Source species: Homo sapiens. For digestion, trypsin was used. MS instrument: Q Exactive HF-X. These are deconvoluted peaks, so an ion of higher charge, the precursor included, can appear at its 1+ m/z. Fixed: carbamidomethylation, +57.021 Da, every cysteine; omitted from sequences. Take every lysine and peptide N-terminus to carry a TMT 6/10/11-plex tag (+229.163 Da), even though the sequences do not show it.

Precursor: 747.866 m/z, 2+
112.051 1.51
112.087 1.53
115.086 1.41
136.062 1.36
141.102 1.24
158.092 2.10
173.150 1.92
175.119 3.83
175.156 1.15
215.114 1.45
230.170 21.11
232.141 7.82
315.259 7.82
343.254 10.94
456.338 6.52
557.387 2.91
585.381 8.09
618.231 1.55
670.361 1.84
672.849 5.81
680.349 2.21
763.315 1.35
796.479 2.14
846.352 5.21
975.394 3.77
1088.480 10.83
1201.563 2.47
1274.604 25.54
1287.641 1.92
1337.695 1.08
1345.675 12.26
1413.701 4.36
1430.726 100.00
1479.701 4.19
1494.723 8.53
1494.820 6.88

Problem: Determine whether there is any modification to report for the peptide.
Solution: Yes. Modification entry: oxidation on M4.

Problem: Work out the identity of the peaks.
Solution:
* 112.087 = imm. R-NH3
* 158.092 = y1-NH3
* 175.119 = y1
* 215.114 = y2-NH3
* 230.170 = tag ion
* 232.141 = y2
* 315.259 = a1
* 343.254 = b1
* 456.338 = b2
* 557.387 = a3
* 585.381 = b3
* 618.231 = y5-NH3
* 763.315 = y6
* 796.479 = b5-CH4SO
* 846.352 = y7-CH4SO
* 975.394 = y8-CH4SO
* 1088.480 = y9-CH4SO
* 1494.723 = prec

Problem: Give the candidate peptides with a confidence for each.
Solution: ILEM(+15.99)QNCEGR
Conf.: 99%